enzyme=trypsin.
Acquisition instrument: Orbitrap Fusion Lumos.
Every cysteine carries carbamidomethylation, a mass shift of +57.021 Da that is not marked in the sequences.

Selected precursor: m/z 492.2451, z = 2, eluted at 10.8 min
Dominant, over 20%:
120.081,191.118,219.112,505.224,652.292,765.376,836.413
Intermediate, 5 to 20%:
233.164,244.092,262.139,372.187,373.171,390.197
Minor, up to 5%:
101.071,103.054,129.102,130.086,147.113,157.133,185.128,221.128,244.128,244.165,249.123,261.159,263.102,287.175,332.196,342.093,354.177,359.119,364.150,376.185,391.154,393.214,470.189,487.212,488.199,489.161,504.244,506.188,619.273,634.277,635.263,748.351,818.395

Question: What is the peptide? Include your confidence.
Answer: FALFDQDK
Confidence: high, 99%

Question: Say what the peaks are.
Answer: 120.081 Imm-F; 765.376 y6+; 652.292 y5+; 191.118 a2+; 219.112 b2+; 836.413 y7+; 505.224 y4+; 373.171 y3-NH3+; 390.197 y3+; 262.139 y2+; 233.164 LF-CO internal; 372.187 y3-H2O+; 244.092 DQ internal; 261.159 LF internal; 359.119 DQD internal; 506.188 FDQD internal; 376.185 LFD internal; 147.113 y1+; 332.196 b3+; 157.133 AL-CO internal; 129.102 y1-H2O+; 263.102 FD internal; 488.199 y4-NH3+; 185.128 AL internal; 748.351 y6-NH3+; 101.071 Imm-Q; 487.212 y4-H2O+; 634.277 y5-H2O+; 635.263 y5-NH3+; 130.086 y1-NH3+; 244.128 y2-H2O+; 818.395 y7-H2O+; 504.244 LFDQ internal

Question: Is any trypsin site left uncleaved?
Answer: No.

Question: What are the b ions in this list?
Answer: b2 and b3.

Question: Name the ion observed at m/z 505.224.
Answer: The ion observed at m/z 505.224 is y4+. It represents the last 4 residues (DQDK), charge 1+.

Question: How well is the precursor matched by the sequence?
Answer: That is an error of -0.4 ppm, since the calculated m/z is 492.2453.